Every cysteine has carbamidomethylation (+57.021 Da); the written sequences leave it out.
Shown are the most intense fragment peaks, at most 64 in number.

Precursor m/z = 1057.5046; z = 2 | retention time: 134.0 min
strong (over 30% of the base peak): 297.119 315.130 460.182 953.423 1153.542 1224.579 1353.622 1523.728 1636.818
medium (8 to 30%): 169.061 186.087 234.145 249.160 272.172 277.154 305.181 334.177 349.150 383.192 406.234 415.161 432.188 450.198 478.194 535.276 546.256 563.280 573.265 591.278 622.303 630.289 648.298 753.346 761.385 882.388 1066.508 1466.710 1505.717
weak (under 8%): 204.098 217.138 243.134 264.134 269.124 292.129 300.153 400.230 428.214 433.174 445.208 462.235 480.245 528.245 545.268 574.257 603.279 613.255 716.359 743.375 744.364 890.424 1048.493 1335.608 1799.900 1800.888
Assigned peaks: 234.15 y2+ +SK; 305.18 y3+ +A; 406.23 y4+ +T; 535.28 y5+ +E; 622.30 y6+ +S; 753.35 y7+ +M; 882.39 y8+ +E; 953.42 y9+ +A; 1066.51 y10+ +L; 1153.54 y11+ +S; 1224.58 y12+ +A; 1353.62 y13+ +E; 1466.71 y14+ +L; 1523.73 y15+ +G; 1636.82 y16+ +L; 315.13 b3+ +EGQ; 478.19 b4+ +Y; 591.28 b5+ +L; 648.30 b6+ +G; 761.39 b7+ +L; 890.42 b8+ +E; 1048.49 b10+ +AS; 1335.61 y13-H2O+; 1505.72 y15-H2O+; 169.06 b2-H2O+; 297.12 b3-H2O+; 460.18 b4-H2O+; 573.27 b5-H2O+; 574.26 b5-NH3+; 630.29 b6-H2O+; 743.38 b7-H2O+; 744.36 b7-NH3+; 450.20 a4+; 563.28 a5+; 186.09 internal GQ; 243.13 internal LE; 249.16 internal YL-CO; 264.13 internal QY-CO; 277.15 internal YL; 292.13 internal QY; 300.15 internal GLE; 334.18 internal YLG; 349.15 internal GQY; 462.24 internal GQYL
Putative peptide: EGQYLGLEASLAEMSETASK
Confidence: firm
Modified residues: none
Bonds covered: 16 of 19
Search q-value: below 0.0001
Protein: Treble clef zinc finger domain-containing protein (LtaPh_1803400, A0A640KEX0)
Position in protein: 230-249
Neutral mass: 2112.995 Da
Order not shown by the fragments: E1-Q3, S19-K20

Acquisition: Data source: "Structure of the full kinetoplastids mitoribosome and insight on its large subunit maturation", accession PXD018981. Organisms in this study: Leishmania tarentolae and Trypanosoma cruzi cruzi. The digest was prepared with trypsin. Data acquired on Q Exactive.